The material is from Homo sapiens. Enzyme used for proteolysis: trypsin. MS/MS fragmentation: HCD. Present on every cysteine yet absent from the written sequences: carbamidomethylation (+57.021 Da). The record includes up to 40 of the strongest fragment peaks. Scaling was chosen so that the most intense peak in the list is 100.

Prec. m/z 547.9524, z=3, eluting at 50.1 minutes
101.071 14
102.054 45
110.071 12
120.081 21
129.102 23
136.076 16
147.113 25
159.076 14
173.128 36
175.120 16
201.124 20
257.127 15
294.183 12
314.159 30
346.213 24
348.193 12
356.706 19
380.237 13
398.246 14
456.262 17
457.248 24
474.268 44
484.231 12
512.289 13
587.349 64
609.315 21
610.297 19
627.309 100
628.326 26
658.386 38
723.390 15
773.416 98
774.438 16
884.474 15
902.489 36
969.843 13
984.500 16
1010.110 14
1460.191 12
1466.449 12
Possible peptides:
* (+42.01)-NKLNDLEDALQQAK | secure, 99%
Modifications: acetylation on the N-terminus | Calculated monoisotopic mass: 1640.8370 Da | Explained intensity: 61% | Bonds covered: 9 of 13 | Neutral mass: 1640.835 Da | Residues the ladder does not order: N1-L3, L6-E7, Q12-A13
Fragment ions:
| m/z | ion |
|---|---|
| 627.309 | b5+ |
| 773.416 | y7+ |
| 587.349 | y5+ |
| 102.054 | Imm-E |
| 474.268 | y4+ |
| 658.386 | y6+ |
| 314.159 | b5++ |
| 147.113 | y1+ |
| 346.213 | y3+ |
| 457.248 | y4-NH3+ |
| 129.102 | y1-H2O+ |
| 201.124 | y2-NH3+ |
| 101.071 | Imm-Q |
| 398.246 | b3+ |
| 512.289 | b4+ |
| 380.237 | b3-H2O+ |
| 484.231 | b8-NH3++ |
| 294.183 | y5++ |